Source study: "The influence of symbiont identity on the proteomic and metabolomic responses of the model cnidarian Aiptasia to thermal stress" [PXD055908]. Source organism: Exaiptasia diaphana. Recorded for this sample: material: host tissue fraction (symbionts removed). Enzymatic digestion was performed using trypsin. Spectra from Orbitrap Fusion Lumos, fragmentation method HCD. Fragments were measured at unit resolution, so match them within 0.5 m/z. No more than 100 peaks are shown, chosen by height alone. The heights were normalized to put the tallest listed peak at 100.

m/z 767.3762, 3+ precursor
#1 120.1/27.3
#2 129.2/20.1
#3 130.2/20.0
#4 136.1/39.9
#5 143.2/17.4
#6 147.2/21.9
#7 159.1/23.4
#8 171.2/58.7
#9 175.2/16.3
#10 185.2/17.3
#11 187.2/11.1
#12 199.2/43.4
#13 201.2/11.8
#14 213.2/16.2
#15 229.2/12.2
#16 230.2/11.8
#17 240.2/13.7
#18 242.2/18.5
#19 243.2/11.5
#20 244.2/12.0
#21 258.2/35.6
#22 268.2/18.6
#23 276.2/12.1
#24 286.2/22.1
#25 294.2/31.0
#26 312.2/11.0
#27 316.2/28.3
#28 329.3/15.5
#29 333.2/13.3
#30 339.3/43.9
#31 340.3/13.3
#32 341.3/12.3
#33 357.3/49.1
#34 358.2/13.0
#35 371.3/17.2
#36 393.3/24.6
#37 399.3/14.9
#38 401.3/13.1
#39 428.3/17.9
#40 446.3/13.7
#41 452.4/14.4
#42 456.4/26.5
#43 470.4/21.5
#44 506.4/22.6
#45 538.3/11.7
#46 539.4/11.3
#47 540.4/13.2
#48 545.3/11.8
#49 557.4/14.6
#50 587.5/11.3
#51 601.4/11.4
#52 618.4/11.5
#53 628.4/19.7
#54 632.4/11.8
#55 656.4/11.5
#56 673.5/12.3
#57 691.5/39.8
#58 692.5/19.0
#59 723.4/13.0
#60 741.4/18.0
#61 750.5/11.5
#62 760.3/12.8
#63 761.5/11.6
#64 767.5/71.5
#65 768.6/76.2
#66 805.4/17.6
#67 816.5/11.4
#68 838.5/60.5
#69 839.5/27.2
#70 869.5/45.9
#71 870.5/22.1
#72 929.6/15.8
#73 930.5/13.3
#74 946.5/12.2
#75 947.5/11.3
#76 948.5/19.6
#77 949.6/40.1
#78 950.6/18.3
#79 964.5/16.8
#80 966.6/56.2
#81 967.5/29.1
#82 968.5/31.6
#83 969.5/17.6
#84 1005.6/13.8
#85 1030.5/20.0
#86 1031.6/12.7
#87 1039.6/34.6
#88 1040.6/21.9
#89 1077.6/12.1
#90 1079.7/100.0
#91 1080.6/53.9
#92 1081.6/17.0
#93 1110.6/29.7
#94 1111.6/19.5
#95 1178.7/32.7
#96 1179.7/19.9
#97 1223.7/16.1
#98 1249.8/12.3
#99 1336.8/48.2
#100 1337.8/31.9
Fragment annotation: 147.2: y1 +K, 399.3: y3 +HD, 628.4: y5 +TQ, 741.4: y6 +L, 869.5: y8 +GA, 1039.6: y10 +GI, 1110.6: y11 +A, 1223.7: y12 +L, 1336.8: y13 +L, 333.2: b3 +QGM[Oxidation], 446.3: b4 +L, 618.4: b6 +GD, 964.5: b8 +C[Carbamidomethyl]W, 129.2: y1-H2O, 244.2: y2-H2O, 723.4: y6-H2O, 316.2: b3-NH3, 428.3: b4-H2O, 760.3: b7-H2O, 371.3: y6++ or y11+++, 1077.6: b9 or b20++, 159.1: imm W, 870.5: y8 iso1, 1040.6: y10 iso1, 1111.6: y11 iso1, 1337.8: y13 iso1
Suggested sequence: QGM[Oxidation]LGDC[Carbamidomethyl]WLLAGIGALTQHDK - very high, 99%
Elemental formula: C99H158N28O31S2 | Calculated mass: 2299.1089 Da | Bonds covered: 12 of 20 | Measured neutral mass: 2299.107 Da